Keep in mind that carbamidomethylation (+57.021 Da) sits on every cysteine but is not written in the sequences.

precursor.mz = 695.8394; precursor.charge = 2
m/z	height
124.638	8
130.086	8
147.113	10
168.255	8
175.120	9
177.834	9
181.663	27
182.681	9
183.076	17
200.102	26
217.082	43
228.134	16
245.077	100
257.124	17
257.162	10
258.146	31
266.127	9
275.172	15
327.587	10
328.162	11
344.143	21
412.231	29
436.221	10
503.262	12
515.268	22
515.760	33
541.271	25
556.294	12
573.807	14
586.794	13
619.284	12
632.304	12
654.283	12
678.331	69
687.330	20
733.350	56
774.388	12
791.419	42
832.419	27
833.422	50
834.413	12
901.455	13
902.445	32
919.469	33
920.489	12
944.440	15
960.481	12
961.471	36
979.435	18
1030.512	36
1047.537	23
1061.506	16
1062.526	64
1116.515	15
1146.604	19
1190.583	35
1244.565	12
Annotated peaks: 147.113 -> y1, 275.172 -> y2, 412.231 -> y3, 541.271 -> y4, 678.331 -> y5, 791.419 -> y6, 919.469 -> y7, 1047.537 -> y8, 1146.604 -> y9, 573.807 -> y9++, 245.077 -> b2, 344.143 -> b3, 979.435 -> b8, 1116.515 -> b9, 1244.565 -> b10, 130.086 -> y1-NH3, 257.162 -> y2-H2O, 258.146 -> y2-NH3, 774.388 -> y6-NH3, 901.455 -> y7-H2O, 902.445 -> y7-NH3, 1030.512 -> y8-NH3, 515.268 -> y8-H2O++, 515.760 -> y8-NH3++, 217.082 -> a2, 687.330 -> parent-NH3++, 228.134 -> int(VQ), 257.124 -> int(QQ), 266.127 -> int(HQ)
Ranking:
  DEVQQLHEHQK (secure)
Modified residues: none; Precursor error: +0.4 ppm; Cleavages seen: 9 of 10; Species: Mycobacterium tuberculosis; Measured neutral mass: 1389.664 Da
Looks chimeric with: AQQTQVTEEQAR, charge 2, m/z 694.84; its peaks: 175.120 -> y1, 200.102 -> b2, 328.162 -> b3, 503.262 -> y4, 632.304 -> y5, 733.350 -> y6, 832.419 -> y7, 960.481 -> y8

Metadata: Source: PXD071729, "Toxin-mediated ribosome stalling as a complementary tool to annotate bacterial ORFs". The biological material was derived from Mycobacterium tuberculosis H37Rv. The digestion used trypsin. Note that the instrument was Orbitrap Eclipse.